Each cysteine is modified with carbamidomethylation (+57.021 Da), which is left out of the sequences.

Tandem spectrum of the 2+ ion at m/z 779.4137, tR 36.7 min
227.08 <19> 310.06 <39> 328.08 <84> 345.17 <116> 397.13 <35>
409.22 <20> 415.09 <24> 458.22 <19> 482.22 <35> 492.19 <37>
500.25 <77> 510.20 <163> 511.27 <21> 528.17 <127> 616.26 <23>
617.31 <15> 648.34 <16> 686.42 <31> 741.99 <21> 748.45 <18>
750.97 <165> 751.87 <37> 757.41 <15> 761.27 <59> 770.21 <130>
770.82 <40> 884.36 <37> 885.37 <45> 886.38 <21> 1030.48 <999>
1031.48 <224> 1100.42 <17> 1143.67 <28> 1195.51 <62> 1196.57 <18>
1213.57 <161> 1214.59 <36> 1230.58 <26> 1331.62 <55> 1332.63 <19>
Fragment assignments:
| m/z | ion |
|---|---|
| 345.17 | y3 +PTK |
| 458.22 | y4 +I |
| 1030.48 | y9 |
| 1143.67 | y10 +I |
| 1230.58 | y11 +S |
| 616.26 | y11++ |
| 1331.62 | y12 +T |
| 227.08 | b2 +PE |
| 328.08 | b3 +T |
| 415.09 | b4 +S |
| 528.17 | b5 +I |
| 886.38 | b8 +PCT |
| 1100.42 | b10 +TL |
| 1213.57 | b11 +I |
| 310.06 | b3-H2O |
| 397.13 | b4-H2O |
| 510.20 | b5-H2O |
| 1195.51 | b11-H2O |
| 500.25 | a5 |
| 770.21 | precursor-H2O++ |
| 511.27 | b5-H2O isotope |
| 1031.48 | y9 isotope |
| 1196.57 | b11-H2O isotope |
| 1214.59 | b11 isotope |
| 1332.63 | y12 isotope |
Best match: PETSIPCTTLIPTK
Estimated confidence: 99%
Formula: C68H116N16O23S
Calculated monoisotopic mass: 1556.8120 Da
Bonds covered: 7 of 13
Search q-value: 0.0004
Neutral mass: 1556.813 Da

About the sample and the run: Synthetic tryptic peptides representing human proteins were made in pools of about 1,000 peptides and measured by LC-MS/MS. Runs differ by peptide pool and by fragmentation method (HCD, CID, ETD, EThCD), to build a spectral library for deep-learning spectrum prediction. Acquired on Orbitrap Fusion ETD with CID. The fragment scans are low resolution (about ±0.5 m/z). Material: synthetic peptides.